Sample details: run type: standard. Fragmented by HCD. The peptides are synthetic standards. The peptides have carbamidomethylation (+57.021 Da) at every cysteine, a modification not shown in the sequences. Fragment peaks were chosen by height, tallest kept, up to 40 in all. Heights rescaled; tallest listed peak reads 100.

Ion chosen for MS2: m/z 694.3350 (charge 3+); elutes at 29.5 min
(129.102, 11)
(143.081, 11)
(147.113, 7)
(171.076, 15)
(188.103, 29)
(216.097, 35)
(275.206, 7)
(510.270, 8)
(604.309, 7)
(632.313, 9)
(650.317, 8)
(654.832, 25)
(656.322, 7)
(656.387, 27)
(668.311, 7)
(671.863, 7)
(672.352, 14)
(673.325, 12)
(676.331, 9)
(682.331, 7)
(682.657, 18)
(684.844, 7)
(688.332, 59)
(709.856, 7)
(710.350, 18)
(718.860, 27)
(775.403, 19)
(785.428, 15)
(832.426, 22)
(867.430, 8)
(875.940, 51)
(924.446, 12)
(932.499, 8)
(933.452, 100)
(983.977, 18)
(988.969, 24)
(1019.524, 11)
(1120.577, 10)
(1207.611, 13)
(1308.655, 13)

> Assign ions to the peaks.
y1 +K 147.113 | y2 +K 275.206 | y5 +PHF 656.387 | y6 +E 785.428 | y7 +F 932.499 | y8 +S 1019.524 | y8^2 510.270 | y9 +T 1120.577 | y10 +S 1207.611 | y10^2 604.309 | y11 +T 1308.655 | y11^2 654.832 | y12^2 +Q 718.860 | y13^2 +L 775.403 | y14^2 +N 832.426 | y15^2 +S 875.940 | y16^2 +D 933.452 | y17^2 +T 983.977 | y17^3 656.322 | b2 +NT 216.097 | y1-H2O 129.102 | y12-H2O^2 709.856 | y12-NH3^2 710.350 | y15-NH3^2 867.430 | y16-H2O^2 924.446 | a2 188.103 | precursor-H2O^3 688.332

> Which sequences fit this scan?
* NTDSNLQTSTSFEPHFKK | 99%